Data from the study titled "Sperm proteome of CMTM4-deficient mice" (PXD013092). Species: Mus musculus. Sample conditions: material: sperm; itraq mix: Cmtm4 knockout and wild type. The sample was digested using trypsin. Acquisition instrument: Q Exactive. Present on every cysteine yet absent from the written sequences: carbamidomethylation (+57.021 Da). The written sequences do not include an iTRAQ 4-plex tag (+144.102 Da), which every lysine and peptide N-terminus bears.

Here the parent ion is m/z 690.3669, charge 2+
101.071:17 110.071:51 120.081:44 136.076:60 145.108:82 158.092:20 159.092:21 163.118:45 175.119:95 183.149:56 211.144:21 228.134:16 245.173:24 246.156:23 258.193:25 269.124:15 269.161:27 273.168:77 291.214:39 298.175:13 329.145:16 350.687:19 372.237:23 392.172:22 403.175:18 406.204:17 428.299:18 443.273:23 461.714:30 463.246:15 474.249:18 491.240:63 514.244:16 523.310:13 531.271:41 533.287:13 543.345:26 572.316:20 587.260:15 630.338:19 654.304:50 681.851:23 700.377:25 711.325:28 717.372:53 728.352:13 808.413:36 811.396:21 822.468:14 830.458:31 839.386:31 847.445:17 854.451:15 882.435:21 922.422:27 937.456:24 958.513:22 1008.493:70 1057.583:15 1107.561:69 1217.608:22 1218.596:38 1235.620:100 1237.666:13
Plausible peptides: {"QVAEQFLNMR": "99%"}
Calculated mass: 1378.7149 Da
Error: +3.1 ppm
Share of listed intensity explained: 37%
Cleavages seen: 7 of 9
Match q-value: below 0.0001
Neutral mass: 1378.719 Da
Fragment matches:
* 175.119 = y(1)
* 145.108 = tag ion
* 273.168 = b(1)
* 1008.493 = y(8)
* 1107.561 = y(9)
* 120.081 = F immonium
* 808.413 = y(6)
* 700.377 = b(5)
* 245.173 = a(1)
* 937.456 = y(7)
* 443.273 = b(3)
* 681.851 = precursor-17^2+
* 372.237 = b(2)
* 572.316 = b(4)
* 158.092 = y(1)-17
* 403.175 = y(3)-17
* 101.071 = Q immonium
* 847.445 = b(6)
* 329.145 = int(AEQ)
* 533.287 = y(4)